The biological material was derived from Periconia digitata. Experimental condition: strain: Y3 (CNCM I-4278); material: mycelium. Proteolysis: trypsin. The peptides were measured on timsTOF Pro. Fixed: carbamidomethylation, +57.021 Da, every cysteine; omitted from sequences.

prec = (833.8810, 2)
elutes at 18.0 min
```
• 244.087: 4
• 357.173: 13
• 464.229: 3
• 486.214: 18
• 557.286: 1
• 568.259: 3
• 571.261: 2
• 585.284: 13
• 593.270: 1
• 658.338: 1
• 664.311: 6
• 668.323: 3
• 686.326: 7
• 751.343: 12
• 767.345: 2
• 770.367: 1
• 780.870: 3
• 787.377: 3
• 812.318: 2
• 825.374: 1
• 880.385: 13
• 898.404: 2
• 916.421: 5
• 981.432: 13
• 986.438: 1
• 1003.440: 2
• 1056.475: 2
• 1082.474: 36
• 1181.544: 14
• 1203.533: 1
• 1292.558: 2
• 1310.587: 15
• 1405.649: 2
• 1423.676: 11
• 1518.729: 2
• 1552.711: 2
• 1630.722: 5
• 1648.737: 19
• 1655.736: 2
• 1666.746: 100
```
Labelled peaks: 1666.75 = parent, 1082.47 = y10, 486.21 = b4, 1310.59 = y12, 1181.54 = y11, 585.28 = b5, 981.43 = y9, 357.17 = b3, 880.39 = y8, 751.34 = y7, 1423.68 = y13, 686.33 = b6, 664.31 = y6, 916.42 = b8, 244.09 = b2, 568.26 = b5-17, 787.38 = b7, 668.32 = b6-18, 464.23 = y4, 898.40 = b8-18, 1405.65 = y13-18, 1003.44 = b9, 1552.71 = y14, 1292.56 = y12-18, 1056.48 = b10-18, 825.37 = parent-17^2, 986.44 = b9-17, 593.27 = y5, 658.34 = a6, 1203.53 = b11, 557.29 = a5
Suggested sequence: NELEVTTESAEESTK
ID confidence: 99%
Also possible: none close
Theoretical neutral mass: 1665.7581 Da
Intensity explained: 89%
Cleavages seen: 11 of 14
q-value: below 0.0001
Source protein: CAP-Gly domain-containing protein (PDIGIT_LOCUS1125, A0A9W4XPQ8)
Species: Periconia digitata
Neutral mass: 1665.747 Da
Stretches of unproven order: E12-K15